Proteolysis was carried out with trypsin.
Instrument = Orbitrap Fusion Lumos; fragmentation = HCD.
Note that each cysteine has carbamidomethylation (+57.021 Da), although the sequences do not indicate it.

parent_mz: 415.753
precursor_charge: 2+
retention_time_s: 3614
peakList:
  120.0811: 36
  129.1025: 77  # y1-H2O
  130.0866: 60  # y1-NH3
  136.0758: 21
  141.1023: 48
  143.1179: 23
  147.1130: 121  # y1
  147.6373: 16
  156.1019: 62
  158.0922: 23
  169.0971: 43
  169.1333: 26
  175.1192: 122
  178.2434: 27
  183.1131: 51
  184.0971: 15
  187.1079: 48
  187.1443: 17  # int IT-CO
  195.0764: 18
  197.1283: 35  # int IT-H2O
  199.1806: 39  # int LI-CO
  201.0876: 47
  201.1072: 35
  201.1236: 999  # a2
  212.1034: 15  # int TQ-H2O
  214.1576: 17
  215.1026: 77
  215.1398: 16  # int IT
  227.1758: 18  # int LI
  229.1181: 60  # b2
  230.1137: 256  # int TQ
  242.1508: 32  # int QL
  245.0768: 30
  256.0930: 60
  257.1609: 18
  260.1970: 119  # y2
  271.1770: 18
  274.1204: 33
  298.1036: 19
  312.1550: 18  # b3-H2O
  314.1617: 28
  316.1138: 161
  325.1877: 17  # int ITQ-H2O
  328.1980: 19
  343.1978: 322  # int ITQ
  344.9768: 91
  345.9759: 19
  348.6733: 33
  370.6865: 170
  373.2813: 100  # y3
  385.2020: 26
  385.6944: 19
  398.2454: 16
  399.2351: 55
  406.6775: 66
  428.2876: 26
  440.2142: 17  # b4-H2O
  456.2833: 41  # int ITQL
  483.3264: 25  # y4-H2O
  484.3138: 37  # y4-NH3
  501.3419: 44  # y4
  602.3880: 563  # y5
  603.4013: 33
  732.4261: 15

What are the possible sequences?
{"DITQLIK": "high, 99%"}

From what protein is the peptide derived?
Acetyl-CoA carboxylase, biotin carboxyl carrier protein (Moth_1525, Q2RIA5), residues 499 to 505; it is shared, with other genes numbering 1.

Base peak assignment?
Identity of m/z 201.1236: a2 - the first 2 residues (DI), charge 1+, minus CO.

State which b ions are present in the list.
b2.

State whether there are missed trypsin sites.
Count: 0.